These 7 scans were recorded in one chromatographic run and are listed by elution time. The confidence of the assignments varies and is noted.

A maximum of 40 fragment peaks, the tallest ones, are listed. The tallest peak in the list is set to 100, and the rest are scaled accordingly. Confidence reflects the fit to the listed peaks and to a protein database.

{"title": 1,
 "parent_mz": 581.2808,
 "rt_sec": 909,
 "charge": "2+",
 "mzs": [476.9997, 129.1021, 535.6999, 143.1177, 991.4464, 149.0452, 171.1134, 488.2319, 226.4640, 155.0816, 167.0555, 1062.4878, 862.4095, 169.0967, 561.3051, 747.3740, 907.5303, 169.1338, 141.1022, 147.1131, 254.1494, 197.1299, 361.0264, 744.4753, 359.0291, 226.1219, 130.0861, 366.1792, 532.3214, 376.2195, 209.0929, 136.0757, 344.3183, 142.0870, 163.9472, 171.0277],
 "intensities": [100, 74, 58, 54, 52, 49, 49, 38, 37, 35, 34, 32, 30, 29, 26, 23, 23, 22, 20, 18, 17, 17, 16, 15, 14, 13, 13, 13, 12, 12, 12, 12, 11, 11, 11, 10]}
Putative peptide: VAEDWNAGATK, 0.99
Interpreted peaks: 129.10: y1-H2O; 130.09: y1-NH3; 143.12: a2; 147.11: y1; 171.11: b2; 376.22: y4; 561.31: y6; 747.37: y7; 862.41: y8; 991.45: y9; 1062.49: y10

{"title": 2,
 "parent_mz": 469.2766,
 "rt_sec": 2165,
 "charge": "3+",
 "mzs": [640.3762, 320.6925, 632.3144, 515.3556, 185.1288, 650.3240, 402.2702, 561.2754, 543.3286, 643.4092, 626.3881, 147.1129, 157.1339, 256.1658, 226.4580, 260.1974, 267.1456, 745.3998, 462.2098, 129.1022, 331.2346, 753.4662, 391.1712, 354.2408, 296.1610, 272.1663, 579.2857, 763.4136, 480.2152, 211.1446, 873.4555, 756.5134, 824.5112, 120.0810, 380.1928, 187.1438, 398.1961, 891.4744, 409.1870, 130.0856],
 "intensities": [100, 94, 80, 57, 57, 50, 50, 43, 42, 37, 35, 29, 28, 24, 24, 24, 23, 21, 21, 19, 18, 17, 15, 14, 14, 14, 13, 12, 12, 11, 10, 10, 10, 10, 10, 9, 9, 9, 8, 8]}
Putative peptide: EAAHAVALQIAALK, 0.99
Interpreted peaks: 129.10: y1-H2O; 130.09: y1-NH3; 147.11: y1; 157.13: int AL-CO; 185.13: int AL; 256.17: int IAA; 260.20: y2; 331.23: y3; 391.17: b4-H2O; 402.27: y4; 409.19: b4; 462.21: b5-H2O; 480.22: b5; 515.36: y5; 561.28: b6-H2O; 579.29: b6; 626.39: y6-NH3; 632.31: b7-H2O; 643.41: y6; 650.32: b7; 745.40: b8-H2O; 763.41: b8; 873.46: b9-H2O; 891.47: b9

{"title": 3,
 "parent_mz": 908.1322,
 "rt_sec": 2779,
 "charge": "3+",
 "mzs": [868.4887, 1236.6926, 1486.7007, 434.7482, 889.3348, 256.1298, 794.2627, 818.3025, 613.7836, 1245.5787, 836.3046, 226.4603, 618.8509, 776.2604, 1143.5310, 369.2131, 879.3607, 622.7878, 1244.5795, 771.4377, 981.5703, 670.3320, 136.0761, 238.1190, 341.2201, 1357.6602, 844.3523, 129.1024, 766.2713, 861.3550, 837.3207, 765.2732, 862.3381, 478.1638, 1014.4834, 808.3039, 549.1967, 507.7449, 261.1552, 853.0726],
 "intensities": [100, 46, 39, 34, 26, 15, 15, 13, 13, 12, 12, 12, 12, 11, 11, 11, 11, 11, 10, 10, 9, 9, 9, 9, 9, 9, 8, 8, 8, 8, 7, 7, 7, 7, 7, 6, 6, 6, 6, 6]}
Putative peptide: TDGDRVEAGLETLEPSALPPGEVTIR, 0.90
Interpreted peaks: 238.12: int PSA-H2O; 256.13: int PSA; 369.21: int PSAL; 434.75: y8(2+); 507.74: b10(2+); 613.78: b12-H2O(2+); 618.85: y12(2+); 622.79: b12(2+); 670.33: b13-H2O(2+); 771.44: y7; 868.49: y8; 981.57: y9; 1014.48: b10; 1143.53: b11; 1236.69: y12; 1244.58: b12; 1245.58: b12 isotope; 1357.66: b13; 1486.70: b14

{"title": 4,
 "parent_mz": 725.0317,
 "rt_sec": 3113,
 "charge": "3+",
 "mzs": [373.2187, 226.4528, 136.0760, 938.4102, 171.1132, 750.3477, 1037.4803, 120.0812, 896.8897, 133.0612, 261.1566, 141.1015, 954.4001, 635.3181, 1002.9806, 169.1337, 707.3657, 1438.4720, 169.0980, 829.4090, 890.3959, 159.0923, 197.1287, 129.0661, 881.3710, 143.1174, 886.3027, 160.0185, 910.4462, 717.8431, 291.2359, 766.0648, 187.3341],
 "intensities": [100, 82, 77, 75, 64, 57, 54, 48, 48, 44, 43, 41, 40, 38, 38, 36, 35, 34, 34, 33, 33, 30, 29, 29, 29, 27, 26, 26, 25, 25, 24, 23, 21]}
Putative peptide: AVLPIM(+15.99)NPGGGIVGMDFDPTR, 0.65; else AVLPIMNP(+15.99)GGGIVGMDFDPTR, 0.20; else AVLPIMNPGGGIVGM(+15.99)DFDPTR, 0.05
The doubt is over which residue is modified.
Interpreted peaks (top candidate): 120.08: F immonium; 143.12: a2; 171.11: b2; 373.22: y3; 635.32: y5; 750.35: y6; 938.41: y8; 1037.48: y9

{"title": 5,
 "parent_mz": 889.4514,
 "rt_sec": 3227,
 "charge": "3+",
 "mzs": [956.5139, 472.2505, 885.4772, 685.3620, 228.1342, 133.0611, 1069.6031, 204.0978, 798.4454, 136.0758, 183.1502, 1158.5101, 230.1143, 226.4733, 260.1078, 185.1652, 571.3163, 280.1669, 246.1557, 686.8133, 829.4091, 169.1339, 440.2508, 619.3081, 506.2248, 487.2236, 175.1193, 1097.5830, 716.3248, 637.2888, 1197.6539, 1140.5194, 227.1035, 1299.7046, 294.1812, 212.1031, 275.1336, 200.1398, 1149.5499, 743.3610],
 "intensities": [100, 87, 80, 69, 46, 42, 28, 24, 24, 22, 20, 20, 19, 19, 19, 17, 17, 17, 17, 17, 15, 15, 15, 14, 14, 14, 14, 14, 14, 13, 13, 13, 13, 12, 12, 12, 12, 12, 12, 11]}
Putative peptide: INIDYYGSMTPITQLASINVPEAR, 0.99
Interpreted peaks: 136.08: Y immonium; 175.12: y1; 200.14: a2; 212.10: int TQ-H2O; 227.10: int PE; 228.13: b2; 230.11: int TQ; 246.16: y2; 440.25: int PITQ; 472.25: y4; 506.22: int NIDY; 571.32: y5; 619.31: b5; 685.36: y6; 798.45: y7; 885.48: y8; 956.51: y9; 1069.60: y10; 1158.51: b10; 1197.65: y11

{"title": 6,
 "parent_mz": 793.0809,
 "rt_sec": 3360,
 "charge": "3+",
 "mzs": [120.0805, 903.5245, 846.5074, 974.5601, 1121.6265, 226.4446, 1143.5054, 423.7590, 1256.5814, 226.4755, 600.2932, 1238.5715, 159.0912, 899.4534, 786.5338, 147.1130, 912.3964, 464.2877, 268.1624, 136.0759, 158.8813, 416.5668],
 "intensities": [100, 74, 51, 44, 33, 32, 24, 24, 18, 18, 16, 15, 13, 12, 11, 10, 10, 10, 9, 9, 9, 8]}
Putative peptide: AASEAGIEGLDELFAGPTAIAFVK, 0.90
Interpreted peaks: 120.08: F immonium; 147.11: y1; 423.76: y8(2+); 464.29: y4; 600.29: b7; 846.51: y8; 899.45: b10; 903.52: y9; 974.56: y10; 1121.63: y11; 1143.51: b12; 1238.57: b13-H2O; 1256.58: b13

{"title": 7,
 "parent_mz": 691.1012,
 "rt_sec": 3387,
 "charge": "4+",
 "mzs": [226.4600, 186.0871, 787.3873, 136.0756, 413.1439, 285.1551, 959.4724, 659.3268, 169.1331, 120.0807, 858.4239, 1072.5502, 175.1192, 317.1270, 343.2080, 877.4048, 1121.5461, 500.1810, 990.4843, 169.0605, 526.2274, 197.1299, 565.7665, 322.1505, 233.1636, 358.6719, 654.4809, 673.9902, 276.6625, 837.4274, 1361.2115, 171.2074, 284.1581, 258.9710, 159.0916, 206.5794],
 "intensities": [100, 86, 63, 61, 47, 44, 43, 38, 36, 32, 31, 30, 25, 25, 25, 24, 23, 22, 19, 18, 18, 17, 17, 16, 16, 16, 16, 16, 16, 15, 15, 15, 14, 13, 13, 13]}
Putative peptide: ANVPASMVEYVIMGQVLTAGAGQMPAR, 0.90
Interpreted peaks: 136.08: Y immonium; 169.06: b2-NH3; 169.13: int VP-CO; 175.12: y1; 186.09: b2; 197.13: int VP; 285.16: b3; 317.13: int MGQ; 343.21: y3; 659.33: y6; 787.39: y8; 858.42: y9; 959.47: y10; 1072.55: y11

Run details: The protease used was trypsin. The peptide ions were fragmented by HCD; the mass spectrometer was orbitrap.